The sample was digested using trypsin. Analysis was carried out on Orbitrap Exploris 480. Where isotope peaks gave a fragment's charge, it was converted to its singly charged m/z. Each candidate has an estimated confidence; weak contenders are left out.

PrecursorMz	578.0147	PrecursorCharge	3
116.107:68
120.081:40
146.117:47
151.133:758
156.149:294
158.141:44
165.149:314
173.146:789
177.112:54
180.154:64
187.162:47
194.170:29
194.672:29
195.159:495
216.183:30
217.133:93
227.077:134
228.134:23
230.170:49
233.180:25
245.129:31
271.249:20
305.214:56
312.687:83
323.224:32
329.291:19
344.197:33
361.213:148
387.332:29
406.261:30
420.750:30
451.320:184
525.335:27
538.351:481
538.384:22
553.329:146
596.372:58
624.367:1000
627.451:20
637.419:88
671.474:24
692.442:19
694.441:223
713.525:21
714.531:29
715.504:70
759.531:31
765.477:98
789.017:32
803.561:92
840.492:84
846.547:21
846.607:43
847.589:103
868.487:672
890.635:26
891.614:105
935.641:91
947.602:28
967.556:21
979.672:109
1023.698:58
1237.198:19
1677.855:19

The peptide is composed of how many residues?
Peptide length = 11 residues.

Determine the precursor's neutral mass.
Evaluating 3 × (m/z − 1.00728) gives 1731.022 Da.

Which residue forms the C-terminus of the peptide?
Lysine, i.e. K.

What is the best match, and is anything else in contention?
(tmtpro)-TFAPFVAGVSK(tmtpro) 99%

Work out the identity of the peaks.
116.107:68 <unknown>
120.081:40 <imm F>
146.117:47 <unknown>
151.133:758 <unknown>
156.149:294 <unknown>
158.141:44 <unknown>
165.149:314 <unknown>
173.146:789 <unknown>
177.112:54 <unknown>
180.154:64 <unknown>
187.162:47 <unknown>
194.170:29 <unknown>
194.672:29 <unknown>
195.159:495 <unknown>
216.183:30 <unknown>
217.133:93 <unknown>
227.077:134 <unknown>
228.134:23 <int. VAG>
230.170:49 <unknown>
233.180:25 <unknown>
245.129:31 <unknown>
271.249:20 <unknown>
305.214:56 <tag ion>
312.687:83 <unknown>
323.224:32 <unknown>
329.291:19 <unknown>
344.197:33 <int. PFV>
361.213:148 <unknown>
387.332:29 <unknown>
406.261:30 <b_1>
420.750:30 <unknown>
451.320:184 <y_1>
525.335:27 <a_2>
538.351:481 <y_2>
538.384:22 <unknown>
553.329:146 <b_2>
596.372:58 <a_3>
624.367:1000 <b_3>
627.451:20 <unknown>
637.419:88 <y_3>
671.474:24 <unknown>
692.442:19 <unknown>
694.441:223 <y_4>
713.525:21 <unknown>
714.531:29 <unknown>
715.504:70 <unknown>
759.531:31 <unknown>
765.477:98 <y_5>
789.017:32 <unknown>
803.561:92 <unknown>
840.492:84 <a_5>
846.547:21 <unknown>
846.607:43 <unknown>
847.589:103 <unknown>
868.487:672 <b_5>
890.635:26 <unknown>
891.614:105 <unknown>
935.641:91 <unknown>
947.602:28 <unknown>
967.556:21 <b_6>
979.672:109 <unknown>
1023.698:58 <unknown>
1237.198:19 <unknown>
1677.855:19 <unknown>

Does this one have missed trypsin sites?
No, none.

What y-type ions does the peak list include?
y1, y2, y3, y4 and y5.

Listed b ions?
b1, b2, b3, b5 and b6.

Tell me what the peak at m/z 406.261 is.
m/z 406.261 is b_1: the first residue (T), charge 1+.